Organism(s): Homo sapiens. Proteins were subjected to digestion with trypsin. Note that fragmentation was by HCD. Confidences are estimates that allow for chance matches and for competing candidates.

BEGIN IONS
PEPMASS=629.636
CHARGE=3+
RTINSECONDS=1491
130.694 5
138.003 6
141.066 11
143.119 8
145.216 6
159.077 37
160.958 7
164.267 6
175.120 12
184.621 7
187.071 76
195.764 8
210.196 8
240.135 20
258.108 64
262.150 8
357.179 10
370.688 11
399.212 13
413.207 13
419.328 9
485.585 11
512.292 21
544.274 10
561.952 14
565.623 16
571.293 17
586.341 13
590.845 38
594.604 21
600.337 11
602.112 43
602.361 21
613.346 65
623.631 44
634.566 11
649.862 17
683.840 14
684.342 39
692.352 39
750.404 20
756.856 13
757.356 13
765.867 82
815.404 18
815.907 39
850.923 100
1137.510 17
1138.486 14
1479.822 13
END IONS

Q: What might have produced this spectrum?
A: GEAVYSRDC(+57.02)VHTLHSR (99%)

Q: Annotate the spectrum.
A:
y14(2+): 850.923
y12(2+): 765.867
b2: 187.071
y5: 613.346
b3: 258.108
prec-H2O(3+): 623.631
y11(2+): 684.342
a2: 159.077
y4: 512.292
y6: 750.404
y13(2+): 815.404
b10: 1137.510
y12-NH3(2+): 757.356
y3: 399.212
y12-H2O(2+): 756.856
y1: 175.120
b4: 357.179
y2: 262.150